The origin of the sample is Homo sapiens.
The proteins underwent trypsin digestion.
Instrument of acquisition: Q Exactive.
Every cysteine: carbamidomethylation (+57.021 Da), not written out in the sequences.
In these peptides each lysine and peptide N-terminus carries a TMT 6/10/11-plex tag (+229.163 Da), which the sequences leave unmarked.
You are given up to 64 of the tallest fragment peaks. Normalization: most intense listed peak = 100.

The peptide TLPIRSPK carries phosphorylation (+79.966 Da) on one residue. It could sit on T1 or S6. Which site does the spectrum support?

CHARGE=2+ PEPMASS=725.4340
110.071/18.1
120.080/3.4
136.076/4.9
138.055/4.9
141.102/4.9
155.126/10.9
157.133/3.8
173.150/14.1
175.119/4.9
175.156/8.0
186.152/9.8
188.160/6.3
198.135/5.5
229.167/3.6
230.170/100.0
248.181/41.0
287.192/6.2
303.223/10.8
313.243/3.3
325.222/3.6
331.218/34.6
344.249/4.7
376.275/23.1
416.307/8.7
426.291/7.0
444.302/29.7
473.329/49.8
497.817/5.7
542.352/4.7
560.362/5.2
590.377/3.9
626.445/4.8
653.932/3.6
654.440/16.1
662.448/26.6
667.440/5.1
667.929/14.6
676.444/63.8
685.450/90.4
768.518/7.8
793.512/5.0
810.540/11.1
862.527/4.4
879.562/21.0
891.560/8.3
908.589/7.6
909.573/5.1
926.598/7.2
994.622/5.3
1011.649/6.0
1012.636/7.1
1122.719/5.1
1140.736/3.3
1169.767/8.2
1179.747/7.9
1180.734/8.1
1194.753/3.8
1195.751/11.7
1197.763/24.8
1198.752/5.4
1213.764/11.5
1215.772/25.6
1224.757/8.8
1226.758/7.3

It is on S6, making the peptide TLPIRS(+79.97)PK. The ions b1 at 331.218, b2 at 444.302 and b4 at 654.440 fit S6 and not T1.

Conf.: 99%
Peaks accounted for:
cleaved tag 230.17
precursor-H3PO4++ 676.44
y2 473.33
b1 331.22
b2 444.30
y1 376.28
b6-H3PO4 879.56
b4 654.44
b5 810.54
a1 303.22
a2 416.31
y6-H3PO4 908.59
b2-H2O 426.29
b5-NH3 793.51
a4 626.45
y3-H3PO4 542.35